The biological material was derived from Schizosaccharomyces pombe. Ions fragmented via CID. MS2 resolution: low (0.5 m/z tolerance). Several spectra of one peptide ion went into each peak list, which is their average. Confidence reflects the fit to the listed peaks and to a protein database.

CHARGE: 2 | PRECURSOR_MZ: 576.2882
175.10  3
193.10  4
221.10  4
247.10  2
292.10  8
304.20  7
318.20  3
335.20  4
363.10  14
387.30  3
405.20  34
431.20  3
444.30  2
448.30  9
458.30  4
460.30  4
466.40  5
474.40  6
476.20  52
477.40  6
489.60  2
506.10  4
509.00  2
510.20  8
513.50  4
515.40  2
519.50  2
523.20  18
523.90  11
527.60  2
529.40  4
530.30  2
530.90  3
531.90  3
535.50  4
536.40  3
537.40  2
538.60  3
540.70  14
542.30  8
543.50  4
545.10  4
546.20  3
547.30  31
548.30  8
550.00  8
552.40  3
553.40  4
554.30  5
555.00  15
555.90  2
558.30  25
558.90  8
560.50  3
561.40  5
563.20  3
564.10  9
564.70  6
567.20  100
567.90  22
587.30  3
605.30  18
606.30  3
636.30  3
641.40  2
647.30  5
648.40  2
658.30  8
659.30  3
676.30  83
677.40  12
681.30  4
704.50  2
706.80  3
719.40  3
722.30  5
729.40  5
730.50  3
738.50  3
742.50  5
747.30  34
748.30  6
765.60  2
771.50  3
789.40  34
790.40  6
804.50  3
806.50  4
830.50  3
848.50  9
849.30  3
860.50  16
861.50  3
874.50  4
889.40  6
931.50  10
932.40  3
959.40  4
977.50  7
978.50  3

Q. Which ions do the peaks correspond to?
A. y1+ at 175.10; y2+ at 304.20; y3+ at 405.20; y5+ at 547.30; y6+ at 676.30; y7+ at 789.40; y8+ at 860.50; y9+ at 931.50; b2+ at 221.10; b3+ at 292.10; b4+ at 363.10; b6+ at 605.30; b8+ at 747.30; b9+ at 848.50; b10+ at 977.50; b6-H2O+ at 587.30; b8-H2O+ at 729.40; b10-H2O+ at 959.40; a2+ at 193.10; a4+ at 335.20; y4+ or b5+ at 476.20; parent-H2O++ at 567.20; y5+ iso1 at 548.30; b6+ iso1 at 606.30; y6+ iso1 at 677.40; b8-H2O+ iso1 at 730.50; b8+ iso1 at 748.30; y7+ iso1 at 790.40; y8+ iso1 at 861.50; y9+ iso1 at 932.40; b10+ iso1 at 978.50

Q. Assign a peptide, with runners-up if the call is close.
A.
1. GYAAIEAATER, 99%

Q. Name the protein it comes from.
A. Probable nucleoporin C890.06 (SPAC890.06, Q9URX8), residues 22 to 32.

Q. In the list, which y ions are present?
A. y1, y2, y3, y5, y6, y7, y8 and y9.

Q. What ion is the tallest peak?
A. Peak m/z 567.20 -> parent-H2O++: the whole peptide after loss of water.

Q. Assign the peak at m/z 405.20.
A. The ion y3+ gives the peak at m/z 405.20; it corresponds to the last 3 residues (TER), charge 1+.